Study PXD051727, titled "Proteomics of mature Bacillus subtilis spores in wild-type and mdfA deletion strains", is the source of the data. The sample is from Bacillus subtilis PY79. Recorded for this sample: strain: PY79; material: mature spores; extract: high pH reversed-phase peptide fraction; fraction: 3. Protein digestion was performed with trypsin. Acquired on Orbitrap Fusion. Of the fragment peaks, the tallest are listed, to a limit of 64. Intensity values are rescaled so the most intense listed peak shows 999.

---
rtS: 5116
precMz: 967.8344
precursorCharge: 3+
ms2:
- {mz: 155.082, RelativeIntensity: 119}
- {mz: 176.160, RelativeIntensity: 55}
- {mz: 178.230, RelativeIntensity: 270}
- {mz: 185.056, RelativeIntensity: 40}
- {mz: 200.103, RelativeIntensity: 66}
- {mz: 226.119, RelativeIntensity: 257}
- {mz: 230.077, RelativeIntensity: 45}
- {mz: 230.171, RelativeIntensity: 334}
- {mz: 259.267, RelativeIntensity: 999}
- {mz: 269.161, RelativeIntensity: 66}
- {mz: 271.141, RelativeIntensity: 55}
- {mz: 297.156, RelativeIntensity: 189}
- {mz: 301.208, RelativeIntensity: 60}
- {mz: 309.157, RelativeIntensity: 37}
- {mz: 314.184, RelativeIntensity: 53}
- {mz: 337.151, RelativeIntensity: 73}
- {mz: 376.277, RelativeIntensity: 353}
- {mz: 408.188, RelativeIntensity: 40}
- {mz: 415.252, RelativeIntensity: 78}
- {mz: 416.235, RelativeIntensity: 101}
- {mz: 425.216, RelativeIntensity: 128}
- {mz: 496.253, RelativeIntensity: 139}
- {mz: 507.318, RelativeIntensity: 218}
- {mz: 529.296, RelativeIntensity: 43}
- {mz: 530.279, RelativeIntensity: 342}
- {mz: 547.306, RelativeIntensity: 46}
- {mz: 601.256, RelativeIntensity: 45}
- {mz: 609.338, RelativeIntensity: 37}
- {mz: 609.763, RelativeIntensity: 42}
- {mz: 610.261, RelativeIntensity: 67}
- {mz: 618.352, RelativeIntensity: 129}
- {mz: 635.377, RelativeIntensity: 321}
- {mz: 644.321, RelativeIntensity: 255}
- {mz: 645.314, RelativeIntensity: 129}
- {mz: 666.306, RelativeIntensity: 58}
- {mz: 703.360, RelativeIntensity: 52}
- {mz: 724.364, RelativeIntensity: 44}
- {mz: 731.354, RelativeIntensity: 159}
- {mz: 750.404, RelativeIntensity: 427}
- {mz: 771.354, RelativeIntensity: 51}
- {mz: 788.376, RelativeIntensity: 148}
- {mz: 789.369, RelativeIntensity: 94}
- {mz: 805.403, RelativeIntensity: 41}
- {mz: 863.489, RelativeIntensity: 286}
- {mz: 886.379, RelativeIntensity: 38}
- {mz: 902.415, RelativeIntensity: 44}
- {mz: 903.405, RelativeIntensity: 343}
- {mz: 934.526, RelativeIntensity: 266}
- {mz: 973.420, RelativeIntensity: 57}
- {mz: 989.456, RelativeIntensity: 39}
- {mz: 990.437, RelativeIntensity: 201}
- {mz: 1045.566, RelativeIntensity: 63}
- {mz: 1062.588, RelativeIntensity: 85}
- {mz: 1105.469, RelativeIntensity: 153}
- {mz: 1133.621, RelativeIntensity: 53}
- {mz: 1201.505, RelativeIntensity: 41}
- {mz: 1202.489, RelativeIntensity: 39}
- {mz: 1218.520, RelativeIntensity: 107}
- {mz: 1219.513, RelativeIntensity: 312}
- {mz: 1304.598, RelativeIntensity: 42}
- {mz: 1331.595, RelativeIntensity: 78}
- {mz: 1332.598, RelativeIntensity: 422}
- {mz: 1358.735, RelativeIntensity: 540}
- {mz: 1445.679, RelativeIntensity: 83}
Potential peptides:
* (+229.16)-ANN(+0.98)NSGN(+0.98)SNNLLVPGAAQAIDQMK(+229.16) [0.40]
* (+229.16)-AN(+0.98)NNSGN(+0.98)SNNLLVPGAAQAIDQMK(+229.16) [0.35]
* (+229.16)-ANNN(+0.98)SGN(+0.98)SNNLLVPGAAQAIDQMK(+229.16) [0.15]
The peaks do not settle the modification site.
Protein: Small, acid-soluble spore protein A (sspA, P04831); Location: 2-25
Identified fragments under the best match: 155.082 -> PG internal | 200.103 -> AQ internal | 226.119 -> PGA internal | 230.077 -> NN(+0.98) internal | 230.171 -> intact tag | 271.141 -> AAQ internal | 297.156 -> PGAA internal | 301.208 -> b1 | 376.277 -> y1 | 415.252 -> b2 | 425.216 -> PGAAQ internal | 496.253 -> PGAAQA internal | 507.318 -> y2 | 530.279 -> b3 | 618.352 -> y3-NH3 | 635.377 -> y3 | 644.321 -> b4 | 703.360 -> a5 | 731.354 -> b5 | 750.404 -> y4 | 771.354 -> b6-NH3 | 788.376 -> b6 | 863.489 -> y5 | 886.379 -> b7-NH3 | 903.405 -> b7 | 934.526 -> y6 | 990.437 -> b8 | 1045.566 -> y7-NH3 | 1062.588 -> y7 | 1133.621 -> y8 | 1201.505 -> b10-NH3 | 1218.520 -> b10 | 1331.595 -> b11 | 1358.735 -> y11